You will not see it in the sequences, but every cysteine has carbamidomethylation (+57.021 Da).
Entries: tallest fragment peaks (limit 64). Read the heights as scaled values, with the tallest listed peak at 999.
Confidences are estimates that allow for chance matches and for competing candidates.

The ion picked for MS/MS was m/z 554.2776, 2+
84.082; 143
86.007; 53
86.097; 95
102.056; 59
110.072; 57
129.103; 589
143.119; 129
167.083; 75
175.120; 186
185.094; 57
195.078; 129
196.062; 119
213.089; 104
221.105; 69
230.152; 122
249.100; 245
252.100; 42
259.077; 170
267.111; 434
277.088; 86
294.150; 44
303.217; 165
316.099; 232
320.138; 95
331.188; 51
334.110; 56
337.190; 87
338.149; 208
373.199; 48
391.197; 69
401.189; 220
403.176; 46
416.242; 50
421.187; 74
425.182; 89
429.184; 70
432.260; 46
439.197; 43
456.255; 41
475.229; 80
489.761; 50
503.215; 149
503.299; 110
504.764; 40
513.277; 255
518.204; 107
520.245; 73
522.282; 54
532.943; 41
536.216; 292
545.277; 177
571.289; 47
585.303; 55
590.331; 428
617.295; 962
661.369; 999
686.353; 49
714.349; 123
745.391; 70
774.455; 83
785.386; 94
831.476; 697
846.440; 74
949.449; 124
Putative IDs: {"EM[Oxidation]GIASAEKR": "99%"}
PTMs: oxidation on M2; Monoisotopic mass: 1106.5390 Da; Error: +1.5 ppm; Order taken from the database: none
Identified fragments: 661.369 = y6, 831.476 = y8, 590.331 = y5, 316.099 = b3-H2O, 175.120 = y1, 545.277 = parent-H2O^2, 259.077 = b2-H2O, 303.217 = y2, 84.082 = Imm-K-NH3, 503.299 = y4, 213.089 = b2-CH4SO, 86.097 = Imm-L/I, 277.088 = b2, 774.455 = y7, 429.184 = b4-H2O, 102.056 = a1, 334.110 = b3, 522.282 = parent-CH4SO^2, 331.188 = y6^2, 416.242 = y8^2, 489.761 = y9^2, 432.260 = y3

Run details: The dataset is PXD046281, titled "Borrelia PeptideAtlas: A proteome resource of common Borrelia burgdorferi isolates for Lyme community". Origin (species): Borreliella burgdorferi. The sample: run type: fraction series; strain: B31-5A4; extract: total proteome, high pH reversed-phase fractionation; fraction: fraction 5.